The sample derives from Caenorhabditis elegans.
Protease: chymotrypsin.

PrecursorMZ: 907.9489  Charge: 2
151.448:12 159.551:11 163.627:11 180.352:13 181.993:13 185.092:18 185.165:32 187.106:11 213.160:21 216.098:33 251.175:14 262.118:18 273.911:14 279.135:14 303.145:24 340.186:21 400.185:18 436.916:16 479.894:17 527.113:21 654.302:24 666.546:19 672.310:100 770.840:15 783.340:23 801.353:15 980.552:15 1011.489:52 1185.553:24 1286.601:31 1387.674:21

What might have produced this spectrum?
VLSQTTSSPIEPTGNHF 99%

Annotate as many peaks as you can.
y(2) (303.145), y(6) (672.310), y(7) (801.353), y(9) (1011.489), y(11) (1185.553), y(12) (1286.601), b(2) (213.160), y(6)-H2O (654.302), y(7)-H2O (783.340), a(2) (185.165), internal SP (185.092), internal SQ (216.098), internal PIE (340.186)

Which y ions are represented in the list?
y2, y6, y7, y9, y11 and y12.

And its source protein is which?
EGF-like domain-containing protein (CELE_R09H10.5, Q21884), residues 352 to 368.